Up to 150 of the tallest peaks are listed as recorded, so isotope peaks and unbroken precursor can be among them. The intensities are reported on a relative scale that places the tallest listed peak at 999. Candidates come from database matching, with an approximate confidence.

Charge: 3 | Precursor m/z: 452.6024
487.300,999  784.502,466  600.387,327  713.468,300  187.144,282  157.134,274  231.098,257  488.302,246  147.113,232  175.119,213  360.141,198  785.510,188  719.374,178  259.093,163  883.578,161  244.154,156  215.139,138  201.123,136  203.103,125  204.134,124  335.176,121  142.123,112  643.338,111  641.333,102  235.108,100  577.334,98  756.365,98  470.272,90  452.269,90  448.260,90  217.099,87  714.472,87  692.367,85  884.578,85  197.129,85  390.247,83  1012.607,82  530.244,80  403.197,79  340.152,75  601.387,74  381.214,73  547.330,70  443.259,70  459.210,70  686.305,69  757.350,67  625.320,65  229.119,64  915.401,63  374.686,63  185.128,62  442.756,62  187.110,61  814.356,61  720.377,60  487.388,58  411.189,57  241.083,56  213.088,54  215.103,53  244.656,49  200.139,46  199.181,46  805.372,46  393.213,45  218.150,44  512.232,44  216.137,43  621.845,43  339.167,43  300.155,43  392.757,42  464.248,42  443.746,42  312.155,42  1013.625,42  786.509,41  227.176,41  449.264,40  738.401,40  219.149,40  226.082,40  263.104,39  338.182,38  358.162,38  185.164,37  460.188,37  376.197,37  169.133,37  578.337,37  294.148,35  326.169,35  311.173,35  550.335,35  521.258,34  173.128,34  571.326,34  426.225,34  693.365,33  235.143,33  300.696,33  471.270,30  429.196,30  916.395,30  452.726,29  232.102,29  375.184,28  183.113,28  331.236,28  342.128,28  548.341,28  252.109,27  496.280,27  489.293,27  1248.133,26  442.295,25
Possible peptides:
1. ITEEVAIIPSKR: 0.99
Modifications: none
Theoretical neutral mass: 1354.7820 Da
Share of listed intensity explained: 62%
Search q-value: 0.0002
What each peak is: 487.300 = y4, 784.502 = y7, 600.387 = y5, 713.468 = y6, 187.144 = a2, 157.134 = int AI-CO, 231.098 = int TE, 488.302 = y4 M+1, 175.119 = y1, 360.141 = int TEE, 785.510 = y7 M+1, 259.093 = int EE, 883.578 = y8, 244.154 = y4²⁺, 215.139 = b2, 201.123 = int EV-CO, 203.103 = int TE-CO, 643.338 = b6, 470.272 = y4-NH3, 714.472 = y6 M+1, 884.578 = y8 M+1, 197.129 = b2-H2O, 390.247 = y3, 1012.607 = y9, 340.152 = int EEV-H2O, 601.387 = y5 M+1, 459.210 = int TEEV, 625.320 = b6-H2O, 229.119 = int EV, 185.128 = int AI, 187.110 = y3-NH3²⁺, 241.083 = int EE-H2O, 213.088 = int TE-H2O, 244.656 = y4²⁺ M+1, 199.181 = int II-CO, 621.845 = y11²⁺, 300.155 = int EVA, 392.757 = y7²⁺, 786.509 = y7 M+2, 227.176 = int II, 738.401 = b7-H2O, 358.162 = int EEV, 326.169 = b3-H2O, 571.326 = y10²⁺, 300.696 = y5²⁺, 429.196 = int EEVA, 232.102 = int TE M+1, 342.128 = int TEE-H2O, 442.295 = y8²⁺

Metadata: Sample conditions: organism: Plasmodium falciparum; strain: NF54; extract: streptavidin pull-down of biotinylated proteins; method: nanoLC-MS/MS Orbitrap Exploris 480 DDA positive mode. Digest: trypsin. For these spectra the fragmentation method was HCD.